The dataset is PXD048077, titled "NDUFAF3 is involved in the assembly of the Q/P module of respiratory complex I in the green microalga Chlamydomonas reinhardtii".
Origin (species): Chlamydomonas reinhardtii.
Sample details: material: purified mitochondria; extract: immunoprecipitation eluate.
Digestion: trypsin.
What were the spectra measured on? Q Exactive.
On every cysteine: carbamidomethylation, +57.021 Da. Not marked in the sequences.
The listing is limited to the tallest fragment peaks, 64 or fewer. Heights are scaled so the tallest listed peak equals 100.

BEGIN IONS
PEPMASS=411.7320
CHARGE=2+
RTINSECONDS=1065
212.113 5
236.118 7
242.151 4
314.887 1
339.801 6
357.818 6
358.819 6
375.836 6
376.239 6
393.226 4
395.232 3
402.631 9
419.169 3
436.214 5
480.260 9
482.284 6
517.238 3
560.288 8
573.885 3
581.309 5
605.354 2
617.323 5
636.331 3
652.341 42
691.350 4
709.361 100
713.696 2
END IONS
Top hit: IGATSFAR, 0.90
Modifications: none; Monoisotopic mass: 821.4396 Da; Precursor error: +12.0 ppm; Backbone bonds with an ion: 5 of 7; Source protein: Uncharacterized protein (CHLRE_12g509750v5, A8IKI9); Measured neutral mass: 821.449 Da
What each peak is: 393.226 (y(3)) | 480.260 (y(4)) | 581.309 (y(5)) | 652.341 (y(6)) | 709.361 (y(7)) | 242.151 (b(3)) | 691.350 (y(7)-H2O)